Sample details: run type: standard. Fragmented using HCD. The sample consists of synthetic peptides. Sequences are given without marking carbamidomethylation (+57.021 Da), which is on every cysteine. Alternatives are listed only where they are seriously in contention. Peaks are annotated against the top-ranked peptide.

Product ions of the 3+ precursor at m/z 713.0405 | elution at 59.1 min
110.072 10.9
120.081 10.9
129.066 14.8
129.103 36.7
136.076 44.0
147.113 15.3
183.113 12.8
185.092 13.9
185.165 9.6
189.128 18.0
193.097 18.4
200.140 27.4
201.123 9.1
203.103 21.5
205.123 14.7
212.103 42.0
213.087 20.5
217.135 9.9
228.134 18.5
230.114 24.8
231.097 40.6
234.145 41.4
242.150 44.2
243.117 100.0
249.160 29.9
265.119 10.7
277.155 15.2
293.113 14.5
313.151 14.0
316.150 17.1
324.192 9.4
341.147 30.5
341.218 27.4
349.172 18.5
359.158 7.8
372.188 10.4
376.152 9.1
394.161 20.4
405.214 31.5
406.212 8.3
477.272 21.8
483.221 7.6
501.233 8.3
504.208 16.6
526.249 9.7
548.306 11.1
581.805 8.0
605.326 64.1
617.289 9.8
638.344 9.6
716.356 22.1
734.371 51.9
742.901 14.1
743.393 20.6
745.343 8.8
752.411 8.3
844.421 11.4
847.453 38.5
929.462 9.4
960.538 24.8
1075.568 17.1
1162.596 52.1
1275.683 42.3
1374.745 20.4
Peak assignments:
* 147.113 = y1
* 234.145 = y2
* 349.172 = y3
* 477.272 = y4
* 548.306 = y5
* 605.326 = y6
* 734.371 = y7
* 847.453 = y8
* 960.538 = y9
* 1075.568 = y10
* 1162.596 = y11
* 581.805 = y11(2+)
* 1275.683 = y12
* 638.344 = y12(2+)
* 1374.745 = y13
* 129.066 = b2
* 230.114 = b3
* 359.158 = b4
* 129.103 = y1-18
* 716.356 = y7-18
* 742.901 = y14-18(2+)
* 743.393 = y14-17(2+)
* 212.103 = b3-18
* 341.147 = b4-18
* 504.208 = b5-18
* 617.289 = b6-18
* 844.421 = b8-18
* 183.113 = internal LS-18
* 200.140 = internal AK
* 201.123 = internal LS
* 203.103 = internal TE-28
* 213.087 = internal TE-18
* 228.134 = internal QV
* 231.097 = internal TE
* 242.150 = internal IQ
* 249.160 = internal YI-28
* 265.119 = internal EY-28
* 277.155 = internal YI
* 293.113 = internal EY
* 316.150 = internal LSD
* 341.218 = internal IQV
* 372.188 = internal GAKD
* 376.152 = internal TEY-18
* 394.161 = internal TEY
* 405.214 = internal YIQ
* 136.076 = immonium Y
Sequences that fit: {"GATEYIQVLSDLLEGAKDSK": 0.99}
Molecular formula: C93H153N23O34; Monoisotopic mass: 2136.0950 Da; Matched intensity: 79%; Cleavages seen: 16 of 19; Residues whose order the peaks leave open: G1-A2, Y5-Q7